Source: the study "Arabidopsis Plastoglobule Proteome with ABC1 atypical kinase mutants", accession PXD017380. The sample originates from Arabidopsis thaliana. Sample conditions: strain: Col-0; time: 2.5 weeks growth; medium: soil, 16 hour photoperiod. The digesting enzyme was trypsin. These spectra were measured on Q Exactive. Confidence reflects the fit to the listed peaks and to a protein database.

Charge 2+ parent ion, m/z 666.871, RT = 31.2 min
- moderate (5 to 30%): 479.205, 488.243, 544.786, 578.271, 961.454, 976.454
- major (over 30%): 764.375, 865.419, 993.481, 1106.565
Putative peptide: ILIQTVSVSGC(+57.02)R
Conf.: 0.99
Elemental formula: C56H101N17O18S
Calculated monoisotopic mass: 1331.7231 Da
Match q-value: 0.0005
Order not shown by the fragments: V6-S7, S9-R12
Fragment matches: 479.205 is y4; 578.271 is y5; 764.375 is y7; 865.419 is y8; 993.481 is y9; 1106.565 is y10; 976.454 is y9-NH3; 488.243 is y9-H2O++; 544.786 is y10-H2O++